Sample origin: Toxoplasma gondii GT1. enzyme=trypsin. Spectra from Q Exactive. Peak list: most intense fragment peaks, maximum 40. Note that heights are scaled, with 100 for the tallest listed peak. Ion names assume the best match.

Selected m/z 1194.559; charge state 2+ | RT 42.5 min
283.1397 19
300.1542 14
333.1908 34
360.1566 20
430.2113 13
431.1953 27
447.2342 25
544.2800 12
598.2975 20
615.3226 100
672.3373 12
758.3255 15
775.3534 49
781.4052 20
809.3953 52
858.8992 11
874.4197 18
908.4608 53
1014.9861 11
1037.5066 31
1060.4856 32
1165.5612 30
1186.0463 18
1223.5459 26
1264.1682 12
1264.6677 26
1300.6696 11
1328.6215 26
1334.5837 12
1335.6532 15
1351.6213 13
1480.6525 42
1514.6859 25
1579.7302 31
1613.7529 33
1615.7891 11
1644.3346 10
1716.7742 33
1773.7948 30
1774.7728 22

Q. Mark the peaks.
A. y_2+ at 333.1908 | y_3+ at 447.2342 | y_5+ at 615.3226 | y_6+ at 775.3534 | y_7+ at 874.4197 | y_9+ at 1060.4856 | y_10+ at 1223.5459 | y_11+ at 1351.6213 | y_12+ at 1480.6525 | y_13+ at 1579.7302 | y_14+ at 1716.7742 | y_14++ at 858.8992 | y_17++ at 1014.9861 | b_3+ at 360.1566 | b_4+ at 431.1953 | b_5+ at 544.2800 | b_6+ at 672.3373 | b_7+ at 809.3953 | b_8+ at 908.4608 | b_9+ at 1037.5066 | b_10+ at 1165.5612 | b_11+ at 1328.6215 | b_13+ at 1514.6859 | b_14+ at 1613.7529 | b_15+ at 1773.7948 | y_3-NH3+ at 430.2113 | y_5-NH3+ at 598.2975 | y_6-NH3+ at 758.3255 | y_11-NH3+ at 1334.5837 | a_7+ at 781.4052 | precursor-NH3++ at 1186.0463 | internal PAN at 283.1397 | internal LDA at 300.1542

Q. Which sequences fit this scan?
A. MLDALQHVEQYGEVC(cam)PANWK
Probability correct: 0.99